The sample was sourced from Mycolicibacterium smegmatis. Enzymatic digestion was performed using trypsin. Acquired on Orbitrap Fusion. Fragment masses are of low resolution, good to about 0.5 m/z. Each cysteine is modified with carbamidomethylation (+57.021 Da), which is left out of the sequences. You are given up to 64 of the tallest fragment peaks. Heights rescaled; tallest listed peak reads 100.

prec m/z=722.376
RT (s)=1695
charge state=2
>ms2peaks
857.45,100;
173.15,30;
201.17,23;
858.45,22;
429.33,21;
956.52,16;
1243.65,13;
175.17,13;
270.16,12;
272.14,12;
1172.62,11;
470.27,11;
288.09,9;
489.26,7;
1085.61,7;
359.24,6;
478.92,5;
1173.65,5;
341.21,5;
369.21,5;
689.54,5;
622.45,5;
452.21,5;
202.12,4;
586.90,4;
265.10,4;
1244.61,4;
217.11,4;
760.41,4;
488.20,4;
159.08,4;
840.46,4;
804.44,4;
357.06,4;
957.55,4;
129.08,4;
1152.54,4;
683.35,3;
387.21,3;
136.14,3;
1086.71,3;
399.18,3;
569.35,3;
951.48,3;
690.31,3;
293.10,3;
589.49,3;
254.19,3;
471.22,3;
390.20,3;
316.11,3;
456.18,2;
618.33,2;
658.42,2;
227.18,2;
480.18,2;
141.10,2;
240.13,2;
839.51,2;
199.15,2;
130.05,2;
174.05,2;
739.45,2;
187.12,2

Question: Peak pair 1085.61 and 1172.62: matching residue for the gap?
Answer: Measured gap 87.01 versus residue mass 87.03: a match to serine (S).

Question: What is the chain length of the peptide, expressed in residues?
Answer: It has 14 residues.

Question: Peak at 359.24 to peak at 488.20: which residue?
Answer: Gap: 128.96 | Match: glutamate (E) | Residue mass: 129.04

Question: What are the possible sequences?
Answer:
1. SIASEVPAAEKADR (firm, 99%)

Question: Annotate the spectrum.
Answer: {"857.45": "y8", "173.15": "a2", "201.17": "b2", "858.45": "y8 isotope", "429.33": "y8 2+", "956.52": "y9", "1243.65": "y12", "175.17": "y1", "272.14": "b3", "1172.62": "y11", "470.27": "b5-H2O", "489.26": "y4", "1085.61": "y10", "359.24": "b4", "478.92": "y9 2+", "1173.65": "y11 isotope", "341.21": "b4-H2O", "622.45": "y12 2+", "586.90": "y11 2+", "1244.61": "y12 isotope", "760.41": "y7", "488.20": "b5", "840.46": "y8-NH3", "957.55": "y9 isotope", "1086.71": "y10 isotope", "569.35": "b6-H2O", "254.19": "b3-H2O", "618.33": "y5", "839.51": "y8-H2O"}

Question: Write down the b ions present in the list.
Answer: b2, b3, b4 and b5.

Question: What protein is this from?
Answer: Pyruvate carboxylase (pca, I7G857), residues 1043 to 1056.